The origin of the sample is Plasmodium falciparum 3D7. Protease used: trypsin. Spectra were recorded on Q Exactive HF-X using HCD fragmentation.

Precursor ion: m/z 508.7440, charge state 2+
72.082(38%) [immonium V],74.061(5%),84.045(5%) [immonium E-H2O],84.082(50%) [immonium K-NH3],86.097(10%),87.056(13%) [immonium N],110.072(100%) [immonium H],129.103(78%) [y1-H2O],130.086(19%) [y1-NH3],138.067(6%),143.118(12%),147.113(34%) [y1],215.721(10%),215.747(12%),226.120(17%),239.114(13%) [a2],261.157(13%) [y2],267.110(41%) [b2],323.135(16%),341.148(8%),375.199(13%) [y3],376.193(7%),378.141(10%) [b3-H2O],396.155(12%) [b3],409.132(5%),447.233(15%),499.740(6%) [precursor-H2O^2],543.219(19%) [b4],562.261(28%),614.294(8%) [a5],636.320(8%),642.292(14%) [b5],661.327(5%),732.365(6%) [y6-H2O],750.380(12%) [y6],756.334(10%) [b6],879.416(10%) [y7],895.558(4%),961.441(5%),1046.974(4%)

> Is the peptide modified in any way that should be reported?
No, nothing to report.

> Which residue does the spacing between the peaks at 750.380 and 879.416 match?
The separation is 129.036, consistent with glutamate (E) at residue mass 129.043.

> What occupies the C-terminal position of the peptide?
The residue is lysine (K).

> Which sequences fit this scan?
1. HEEFVNNK (firm)

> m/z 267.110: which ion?
The ion b2 gives the peak at m/z 267.110; it corresponds to the first 2 residues (HE), charge 1+.

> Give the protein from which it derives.
Peroxiredoxin (PF3D7_1027300, Q8IJD0), residues 67 to 74.